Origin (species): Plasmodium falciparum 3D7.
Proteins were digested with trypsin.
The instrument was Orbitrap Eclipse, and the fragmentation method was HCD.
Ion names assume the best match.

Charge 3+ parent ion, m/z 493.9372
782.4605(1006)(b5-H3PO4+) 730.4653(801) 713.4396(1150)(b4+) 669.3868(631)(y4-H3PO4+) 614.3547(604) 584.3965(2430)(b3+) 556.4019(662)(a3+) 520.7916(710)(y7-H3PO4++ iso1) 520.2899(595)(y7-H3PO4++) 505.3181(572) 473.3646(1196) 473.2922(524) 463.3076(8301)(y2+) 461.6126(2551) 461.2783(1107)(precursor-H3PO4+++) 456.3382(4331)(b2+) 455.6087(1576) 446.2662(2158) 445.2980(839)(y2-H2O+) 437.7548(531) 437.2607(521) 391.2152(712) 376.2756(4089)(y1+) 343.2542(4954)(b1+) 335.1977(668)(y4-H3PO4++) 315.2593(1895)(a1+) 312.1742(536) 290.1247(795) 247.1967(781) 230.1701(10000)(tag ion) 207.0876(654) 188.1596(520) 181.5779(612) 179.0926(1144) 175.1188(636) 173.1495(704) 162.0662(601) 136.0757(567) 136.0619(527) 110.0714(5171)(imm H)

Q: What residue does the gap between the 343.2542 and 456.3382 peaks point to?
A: The difference is 113.0840, which corresponds to leucine or isoleucine (L/I), residue mass 113.0841.

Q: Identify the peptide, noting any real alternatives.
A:
1) (+229.16)-ILQES(+79.97)HSK(+229.16) (confidence 99%)

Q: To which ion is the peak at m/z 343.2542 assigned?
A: m/z 343.2542 is labelled b1+, which refers to the first residue (I), charge 1+.

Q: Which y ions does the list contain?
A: y1 and y2.

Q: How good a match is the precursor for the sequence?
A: The theoretical value, m/z 493.9373, yields a relative error of -0.1 ppm.